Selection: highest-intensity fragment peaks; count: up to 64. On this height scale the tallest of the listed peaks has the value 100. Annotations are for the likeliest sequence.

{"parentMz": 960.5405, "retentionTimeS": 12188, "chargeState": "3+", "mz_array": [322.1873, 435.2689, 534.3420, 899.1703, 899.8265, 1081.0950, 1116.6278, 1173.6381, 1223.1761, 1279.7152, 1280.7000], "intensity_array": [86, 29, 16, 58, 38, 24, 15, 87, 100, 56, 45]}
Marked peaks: 1081.0950 -> y18++; 1116.6278 -> y19++; 1173.6381 -> y20++; 1223.1761 -> y21++; 1279.7152 -> y22++; 899.1703 -> y23+++; 322.1873 -> b3; 435.2689 -> b4; 534.3420 -> b5
Proposed peptides:
#1 LAHLVNAAQQLLEPERIEQIELVPR (60%)
Neutral mass: 2878.600 Da

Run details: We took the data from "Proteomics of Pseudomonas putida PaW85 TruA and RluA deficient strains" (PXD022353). This sample is of Pseudomonas putida KT2440 origin. Sample details: strain: PaW85 (KT2440 isogenic); material: whole cells; genotype: rluA deletion; medium: M9 glucose + casamino acids; time: mid-log phase. Digestion: trypsin. Note that the instrument was LTQ Orbitrap XL.